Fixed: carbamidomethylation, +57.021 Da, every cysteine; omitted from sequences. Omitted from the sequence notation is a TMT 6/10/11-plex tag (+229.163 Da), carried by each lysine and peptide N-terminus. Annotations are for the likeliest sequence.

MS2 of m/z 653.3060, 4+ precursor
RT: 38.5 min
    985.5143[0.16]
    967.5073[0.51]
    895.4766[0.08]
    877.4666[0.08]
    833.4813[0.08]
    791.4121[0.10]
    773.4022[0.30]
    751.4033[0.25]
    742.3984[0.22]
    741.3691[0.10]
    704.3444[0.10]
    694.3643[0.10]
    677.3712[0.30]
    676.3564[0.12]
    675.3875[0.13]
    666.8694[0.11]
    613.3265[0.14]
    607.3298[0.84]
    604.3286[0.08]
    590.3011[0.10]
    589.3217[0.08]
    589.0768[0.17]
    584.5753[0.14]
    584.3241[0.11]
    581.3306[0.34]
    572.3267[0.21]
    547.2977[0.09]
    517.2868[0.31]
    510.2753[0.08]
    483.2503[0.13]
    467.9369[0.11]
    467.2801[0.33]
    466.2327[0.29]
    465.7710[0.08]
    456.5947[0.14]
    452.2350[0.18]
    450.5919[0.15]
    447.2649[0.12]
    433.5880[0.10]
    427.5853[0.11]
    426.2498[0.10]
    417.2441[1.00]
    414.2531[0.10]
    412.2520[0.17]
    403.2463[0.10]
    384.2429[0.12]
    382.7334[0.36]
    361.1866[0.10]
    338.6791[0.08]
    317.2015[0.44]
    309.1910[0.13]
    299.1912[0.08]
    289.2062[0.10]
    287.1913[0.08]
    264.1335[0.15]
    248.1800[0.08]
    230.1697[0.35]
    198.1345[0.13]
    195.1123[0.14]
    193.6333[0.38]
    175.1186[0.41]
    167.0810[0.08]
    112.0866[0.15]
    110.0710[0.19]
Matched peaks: no assignments
Best candidate: none found

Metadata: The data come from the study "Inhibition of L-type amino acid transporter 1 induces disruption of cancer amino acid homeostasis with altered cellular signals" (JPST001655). The sample originates from Homo sapiens. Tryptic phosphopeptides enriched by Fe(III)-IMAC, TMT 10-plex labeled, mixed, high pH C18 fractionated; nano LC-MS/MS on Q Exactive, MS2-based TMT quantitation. The sample: material: biliary tract cancer cells; strain: KKU-055; time: 30 min; extract: Fe(III)-IMAC phosphopeptide enrichment. Digestion was done with trypsin. The measurements were made on Q Exactive.